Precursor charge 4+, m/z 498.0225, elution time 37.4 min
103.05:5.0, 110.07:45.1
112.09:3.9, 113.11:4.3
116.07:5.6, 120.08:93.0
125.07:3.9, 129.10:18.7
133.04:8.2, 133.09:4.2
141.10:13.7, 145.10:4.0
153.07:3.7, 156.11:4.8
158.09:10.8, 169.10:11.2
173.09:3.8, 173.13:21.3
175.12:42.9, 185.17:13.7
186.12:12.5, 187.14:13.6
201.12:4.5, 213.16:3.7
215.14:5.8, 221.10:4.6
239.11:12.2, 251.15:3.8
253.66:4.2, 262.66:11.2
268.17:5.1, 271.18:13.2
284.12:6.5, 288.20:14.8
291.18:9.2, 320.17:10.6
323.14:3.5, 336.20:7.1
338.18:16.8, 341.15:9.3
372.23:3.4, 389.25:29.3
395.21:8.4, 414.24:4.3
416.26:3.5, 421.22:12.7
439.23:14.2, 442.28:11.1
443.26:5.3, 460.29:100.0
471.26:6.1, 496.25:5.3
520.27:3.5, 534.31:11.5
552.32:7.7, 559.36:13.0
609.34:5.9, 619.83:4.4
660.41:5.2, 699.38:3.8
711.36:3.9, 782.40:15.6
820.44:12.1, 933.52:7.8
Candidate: SLHTLFGDK[Carbamidomethyl]LC[Carbamidomethyl]TVATLR (tentative, 50%); alternatively SLHTLFGD[Carbamidomethyl]KLC[Carbamidomethyl]TVATLR (doubtful, 20%); alternatively another sequence or form (doubtful, 30%)
The site of the modification is ambiguous.
Ions assigned (best match):
m/z 460.29: y_4
m/z 120.08: imm. F
m/z 110.07: imm. H
m/z 175.12: y_1
m/z 389.25: y_3
m/z 173.13: a_2
m/z 338.18: b_3
m/z 288.20: y_2
m/z 439.23: b_4
m/z 187.14: internal-TL-CO
m/z 271.18: y_2-NH3
m/z 559.36: y_5
m/z 421.22: b_4-H2O
m/z 186.12: y_3-H2O++
m/z 239.11: internal-HT
m/z 820.44: y_7
m/z 534.31: b_5-H2O
m/z 442.28: y_4-H2O
m/z 158.09: y_1-NH3
m/z 320.17: b_3-H2O
m/z 133.04: imm. C(cam)
m/z 933.52: y_8
m/z 552.32: b_5
m/z 471.26: internal-GDK[Carbamidomethyl]L
m/z 215.14: internal-TL
m/z 443.26: y_4-NH3
m/z 660.41: y_6
m/z 221.10: internal-HT-H2O
m/z 201.12: b_2
m/z 414.24: internal-DK[Carbamidomethyl]L
m/z 145.10: internal-AT-CO
m/z 112.09: imm. R-NH3
m/z 173.09: internal-AT
m/z 699.38: b_6
m/z 251.15: internal-LH
m/z 520.27: b_9-NH3++
m/z 372.23: y_3-NH3

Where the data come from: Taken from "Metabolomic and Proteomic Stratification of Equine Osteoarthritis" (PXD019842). Species: Equus caballus. Experimental condition: material: synovial fluid; extract: native (no depletion). Digested with trypsin. Source instrument: Q Exactive.